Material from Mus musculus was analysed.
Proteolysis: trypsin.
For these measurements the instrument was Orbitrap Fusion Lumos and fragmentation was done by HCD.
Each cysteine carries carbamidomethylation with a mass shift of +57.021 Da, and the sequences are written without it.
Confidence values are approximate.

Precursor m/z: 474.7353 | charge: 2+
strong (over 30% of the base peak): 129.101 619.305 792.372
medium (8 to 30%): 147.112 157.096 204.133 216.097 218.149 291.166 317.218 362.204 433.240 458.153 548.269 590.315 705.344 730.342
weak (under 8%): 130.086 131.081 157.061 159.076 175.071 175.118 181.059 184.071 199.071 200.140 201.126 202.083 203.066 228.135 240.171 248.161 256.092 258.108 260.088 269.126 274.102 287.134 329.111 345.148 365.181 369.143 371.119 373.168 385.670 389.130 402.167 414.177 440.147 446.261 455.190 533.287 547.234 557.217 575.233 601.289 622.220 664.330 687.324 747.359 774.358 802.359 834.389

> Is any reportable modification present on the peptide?
No, none to report.

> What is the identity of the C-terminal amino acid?
Lysine (K)

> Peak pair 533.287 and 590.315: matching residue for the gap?
Gap of 57.028 observed, consistent with residue mass 57.021 for glycine (G).

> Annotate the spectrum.
147.112 y1, 218.149 y2, 317.218 y3, 446.261 y4, 533.287 y5, 590.315 y6, 705.344 y7, 792.372 y8, 157.096 b2, 802.359 b9, 130.086 y1-17, 200.140 y2-18, 201.126 y2-17, 687.324 y7-18, 774.358 y8-18, 129.101 a2, 175.071 int(SD-28), 203.066 int(SD), 256.092 int(GSE-18), 260.088 int(SDG), 274.102 int(GSE), 373.168 int(GSEV), 389.130 int(DGSE)

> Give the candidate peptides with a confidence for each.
{"GVSDGSEVAK": "99%"}